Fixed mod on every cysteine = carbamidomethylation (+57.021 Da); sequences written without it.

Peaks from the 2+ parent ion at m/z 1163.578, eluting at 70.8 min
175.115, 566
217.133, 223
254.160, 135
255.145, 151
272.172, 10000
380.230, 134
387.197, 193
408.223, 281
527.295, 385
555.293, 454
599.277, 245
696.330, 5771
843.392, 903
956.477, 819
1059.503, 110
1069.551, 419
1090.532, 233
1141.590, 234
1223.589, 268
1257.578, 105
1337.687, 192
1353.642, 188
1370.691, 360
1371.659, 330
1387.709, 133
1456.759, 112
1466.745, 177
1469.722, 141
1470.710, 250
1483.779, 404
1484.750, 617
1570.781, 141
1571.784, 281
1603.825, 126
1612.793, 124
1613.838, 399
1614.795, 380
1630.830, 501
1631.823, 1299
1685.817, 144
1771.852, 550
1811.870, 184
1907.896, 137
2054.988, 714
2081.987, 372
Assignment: FPGPGVSNTSNQAILFPPDDPR, very high, 99%
Modifications: none; Formula: C104H156N28O33; Calculated mass: 2325.1390 Da; Explained intensity: 79%; Backbone bonds with an ion: 11 of 21; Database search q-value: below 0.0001; Protein match: Amidohydrolase-related domain-containing protein (SMACR_05765, A0A8S8ZPP5); Residues: 234-255; Precursor neutral mass: 2325.141 Da
Labelled peaks: 272.172 y2 | 696.330 y6 | 843.392 y7 | 956.477 y8 | 2054.988 b20 | 1771.852 y16 | 1630.830 b16 | 555.293 b6 | 1069.551 y9 | 1483.779 b15 | 527.295 a6 | 2081.987 y20 | 1370.691 b14 | 408.223 internal-PGPGV | 599.277 y5 | 217.133 a2 | 387.197 y3 | 1353.642 b14-NH3 | 1466.745 b15-NH3 | 255.145 y2-NH3 | 1570.781 y14 | 1469.722 y13 | 254.160 y2-H2O | 1612.793 b16-H2O | 1257.578 b13

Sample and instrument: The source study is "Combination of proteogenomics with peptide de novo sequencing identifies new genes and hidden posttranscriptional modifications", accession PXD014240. The analysed material came from Sordaria macrospora. Sample conditions: strain: R19027 (wild type); genotype: wild type; genome: PRJNA391581; material: mycelium; time: 7 days; medium: BMM liquid medium; method: trypsin digestion, pH 8. Enzymatic digestion was performed using trypsin.